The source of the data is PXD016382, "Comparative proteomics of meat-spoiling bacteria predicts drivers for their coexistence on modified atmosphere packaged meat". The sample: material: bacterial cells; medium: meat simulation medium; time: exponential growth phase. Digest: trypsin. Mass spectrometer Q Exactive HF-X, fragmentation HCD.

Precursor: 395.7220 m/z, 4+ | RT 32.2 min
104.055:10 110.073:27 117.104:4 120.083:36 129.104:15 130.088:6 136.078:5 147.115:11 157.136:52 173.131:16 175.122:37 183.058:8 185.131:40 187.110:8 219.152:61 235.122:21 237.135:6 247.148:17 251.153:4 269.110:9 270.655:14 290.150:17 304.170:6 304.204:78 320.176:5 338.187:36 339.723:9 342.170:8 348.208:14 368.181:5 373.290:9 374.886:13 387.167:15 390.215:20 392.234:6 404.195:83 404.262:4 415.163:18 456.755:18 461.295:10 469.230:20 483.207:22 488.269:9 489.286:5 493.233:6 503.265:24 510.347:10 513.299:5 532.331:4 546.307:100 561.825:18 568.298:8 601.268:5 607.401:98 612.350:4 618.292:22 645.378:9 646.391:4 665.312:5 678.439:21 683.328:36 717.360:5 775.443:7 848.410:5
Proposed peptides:
* VQETPLHEELTKR	0.90
Modifications: none
Formula: C68H114N20O23
Matched intensity: 11%
Bond coverage: 6 of 12
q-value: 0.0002
Source protein: DNA-binding response regulator (liaR, A0A1D2LZD5)
Assignments:
H immonium	110.073
y1	175.122
y9+++	374.886
y7++	456.755
y8++	513.299
y9++	561.825
y10++	612.350
y6	775.443
Likely also present: TVHMVDVNDR (3+), giving y2 290.150, b3 338.187, y3 404.195, b4 469.230, y4 503.265, b5 568.298, y5 618.292, b6 683.328, y6 717.360, y7 848.410